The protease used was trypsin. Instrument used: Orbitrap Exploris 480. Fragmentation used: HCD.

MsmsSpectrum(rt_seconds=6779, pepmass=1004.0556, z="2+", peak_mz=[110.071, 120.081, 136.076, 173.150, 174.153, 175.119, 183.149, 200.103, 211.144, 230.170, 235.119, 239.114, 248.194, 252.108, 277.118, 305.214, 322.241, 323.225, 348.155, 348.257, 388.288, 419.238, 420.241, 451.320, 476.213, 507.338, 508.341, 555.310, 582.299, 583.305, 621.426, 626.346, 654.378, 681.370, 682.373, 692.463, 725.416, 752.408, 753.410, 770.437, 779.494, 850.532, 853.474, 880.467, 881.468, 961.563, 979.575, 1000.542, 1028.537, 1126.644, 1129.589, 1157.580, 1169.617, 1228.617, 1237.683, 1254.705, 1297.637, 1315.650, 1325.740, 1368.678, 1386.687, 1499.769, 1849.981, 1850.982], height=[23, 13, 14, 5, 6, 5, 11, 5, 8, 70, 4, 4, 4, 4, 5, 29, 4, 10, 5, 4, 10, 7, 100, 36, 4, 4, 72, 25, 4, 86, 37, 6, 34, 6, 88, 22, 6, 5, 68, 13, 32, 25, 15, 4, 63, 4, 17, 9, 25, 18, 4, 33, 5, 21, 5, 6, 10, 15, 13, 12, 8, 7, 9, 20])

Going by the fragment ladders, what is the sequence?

Charge 2+ and m/z 1004.0556 put the neutral mass of the precursor at 2006.097 Da.

From the C-terminus, the y series, with water plus one proton (19.018) as its origin:
y1 451.320: +432.302 = K(+304.21)
y2 508.341: +57.021 = G
y3 621.426: +113.085 = L/I
y4 692.463: +71.037 = A
y5 779.494: +87.031 = S
y6 850.532: +71.038 = A
y7 979.575: +129.043 = E
y8 1126.644: +147.069 = F
y9 1254.705: +128.061 = Q
y10 1325.740: +71.035 = A
MH+ minus the last y ion: 681.36 = residues not identified by this step

b series, read from the N-terminus, beginning at a proton (1.007):
b1 420.241: +419.234 = D with the terminal +304.21
b2 583.305: +163.064 = Y
b3 682.373: +99.068 = V
b4 753.410: +71.037 = A
b5 881.468: +128.058 = Q
b6 1028.537: +147.069 = F
b7 1157.580: +129.043 = E
b8 1228.617: +71.037 = A
b9 1315.650: +87.033 = S
b10 1386.687: +71.037 = A
b11 1499.769: +113.082 = L/I
Last b -> MH+ - H2O (whole peptide): 489.32 = possibly G + K(+304.21)

The matching peptide is (tmtpro)-DYVAQFEASALGK(tmtpro); 2006.097 Da is its calculated mass. The masses do not tell L from I, so that choice is not read from the ladders.

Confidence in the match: near certain
Peak identities: 451.320 -> y(1) | 508.341 -> y(2) | 621.426 -> y(3) | 692.463 -> y(4) | 779.494 -> y(5) | 850.532 -> y(6) | 979.575 -> y(7) | 1126.644 -> y(8) | 1254.705 -> y(9) | 1325.740 -> y(10) | 420.241 -> b(1) | 583.305 -> b(2) | 682.373 -> b(3) | 753.410 -> b(4) | 881.468 -> b(5) | 1028.537 -> b(6) | 1157.580 -> b(7) | 1228.617 -> b(8) | 1315.650 -> b(9) | 1386.687 -> b(10) | 1499.769 -> b(11) | 961.563 -> y(7)-H2O | 1237.683 -> y(9)-NH3 | 1297.637 -> b(9)-H2O | 1368.678 -> b(10)-H2O | 555.310 -> a(2) | 654.378 -> a(3) | 725.416 -> a(4) | 853.474 -> a(5) | 1000.542 -> a(6) | 1129.589 -> a(7) | 200.103 -> int(AQ) | 277.118 -> int(FE) | 348.155 -> int(FEA) | 476.213 -> int(AQFE) | 120.081 -> immonium F | 136.076 -> immonium Y | 305.214 -> intact tag